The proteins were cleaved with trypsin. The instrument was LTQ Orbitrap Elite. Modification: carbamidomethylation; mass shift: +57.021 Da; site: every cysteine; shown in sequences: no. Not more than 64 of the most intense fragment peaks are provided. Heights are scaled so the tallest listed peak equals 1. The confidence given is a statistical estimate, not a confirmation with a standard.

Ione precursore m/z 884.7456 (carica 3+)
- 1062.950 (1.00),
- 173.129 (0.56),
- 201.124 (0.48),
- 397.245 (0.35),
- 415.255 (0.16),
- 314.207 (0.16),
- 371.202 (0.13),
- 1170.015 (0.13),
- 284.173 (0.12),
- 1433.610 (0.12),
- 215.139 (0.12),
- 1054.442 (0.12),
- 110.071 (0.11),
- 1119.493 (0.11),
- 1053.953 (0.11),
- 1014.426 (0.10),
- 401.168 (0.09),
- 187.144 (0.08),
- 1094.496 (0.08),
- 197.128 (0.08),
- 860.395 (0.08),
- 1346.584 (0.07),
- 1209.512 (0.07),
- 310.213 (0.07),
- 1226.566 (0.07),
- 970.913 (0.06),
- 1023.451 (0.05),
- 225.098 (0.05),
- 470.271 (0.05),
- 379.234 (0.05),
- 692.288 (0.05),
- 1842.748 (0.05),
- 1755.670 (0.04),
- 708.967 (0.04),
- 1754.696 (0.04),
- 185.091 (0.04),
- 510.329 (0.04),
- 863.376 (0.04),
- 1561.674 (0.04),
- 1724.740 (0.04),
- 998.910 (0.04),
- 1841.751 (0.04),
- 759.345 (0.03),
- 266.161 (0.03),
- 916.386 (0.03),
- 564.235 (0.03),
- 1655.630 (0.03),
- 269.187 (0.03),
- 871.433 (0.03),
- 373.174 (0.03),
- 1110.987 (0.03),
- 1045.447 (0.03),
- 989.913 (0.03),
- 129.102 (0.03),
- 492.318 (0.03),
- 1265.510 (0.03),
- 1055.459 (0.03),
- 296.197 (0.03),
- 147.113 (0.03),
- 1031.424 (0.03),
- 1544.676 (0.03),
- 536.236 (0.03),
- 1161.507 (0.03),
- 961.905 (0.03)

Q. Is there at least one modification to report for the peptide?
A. No.

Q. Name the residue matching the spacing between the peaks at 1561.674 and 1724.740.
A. Here the gap is 163.066, a match for tyrosine (Y) with its residue mass of 163.063.

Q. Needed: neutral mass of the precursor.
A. 2651.215 Da, the result of (m/z minus 1.00728) times 3.

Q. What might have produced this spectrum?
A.
1. SILTLPSSEYQSHDAYTCEVSHK (confidence 0.99)

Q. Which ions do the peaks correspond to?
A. {"imm H": 110.071, "y1-H2O": 129.102, "y1": 147.113, "a2": 173.129, "int PS": 185.091, "int LT-CO": 187.144, "int LT-H2O": 197.128, "b2": 201.124, "int LT": 215.139, "int SH": 225.098, "y2-H2O": 266.161, "y2": 284.173, "b3-H2O": 296.197, "b3": 314.207, "y3": 371.202, "b4-H2O": 397.245, "int PSSE": 401.168, "b4": 415.255, "y4": 470.271, "b5-H2O": 510.329, "int PSSEYQ": 692.288, "y6": 759.345, "y7": 860.395, "y16-H2O++": 961.905, "y16++": 970.913, "y17++": 1014.426, "y8": 1023.451, "y18-H2O++": 1053.953, "y18-NH3++": 1054.442, "y18++": 1062.950, "y9": 1094.496, "y19-NH3++": 1110.987, "y19++": 1119.493, "y20-NH3++": 1161.507, "y20++": 1170.015, "y10": 1209.512, "y21++": 1226.566, "y11": 1346.584, "y12": 1433.610, "y13": 1561.674, "y14": 1724.740}